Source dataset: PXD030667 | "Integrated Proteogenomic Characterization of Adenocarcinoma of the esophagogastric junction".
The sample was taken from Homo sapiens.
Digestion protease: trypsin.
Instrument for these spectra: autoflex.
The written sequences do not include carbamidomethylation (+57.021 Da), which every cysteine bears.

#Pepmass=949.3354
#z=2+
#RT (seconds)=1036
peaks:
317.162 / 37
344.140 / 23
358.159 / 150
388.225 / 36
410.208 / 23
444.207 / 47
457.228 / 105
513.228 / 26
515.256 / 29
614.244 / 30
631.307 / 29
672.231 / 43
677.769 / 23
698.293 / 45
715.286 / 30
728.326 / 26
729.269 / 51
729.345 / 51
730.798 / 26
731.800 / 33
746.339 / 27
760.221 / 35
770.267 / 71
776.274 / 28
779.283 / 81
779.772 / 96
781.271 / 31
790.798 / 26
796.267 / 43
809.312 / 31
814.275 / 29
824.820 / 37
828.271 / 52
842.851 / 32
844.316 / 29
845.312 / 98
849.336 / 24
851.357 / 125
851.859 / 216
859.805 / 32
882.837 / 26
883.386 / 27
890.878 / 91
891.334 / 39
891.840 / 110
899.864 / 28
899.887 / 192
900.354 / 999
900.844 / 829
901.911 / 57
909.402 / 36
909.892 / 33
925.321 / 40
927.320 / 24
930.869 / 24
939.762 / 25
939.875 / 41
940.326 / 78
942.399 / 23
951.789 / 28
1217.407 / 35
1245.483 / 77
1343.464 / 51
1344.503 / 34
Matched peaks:
614.244: y5
729.269: y6
844.316: y7
1217.407: y10
828.271: y14^2+
358.159: b3
457.228: b4
796.267: b7
925.321: b8
631.307: y6-H3PO4
746.339: y7-H3PO4
1343.464: y12-H3PO4
672.231: y12-H3PO4^2+
779.283: y14-H3PO4^2+
698.293: b7-H3PO4
900.354: precursor-H3PO4^2+
940.326: precursor-H2O^2+
Possible peptides:
- IEDVGS(+79.97)DEEDDS(+79.97)GKDK, probability 0.99
PTMs: phosphorylation on S6 and phosphorylation on S12
Molecular formula: C68H110N18O41P2
Theoretical neutral mass: 1896.6551 Da
Mass error: +0.6 ppm
Backbone bonds with an ion: 9 of 15
Neutral mass: 1896.656 Da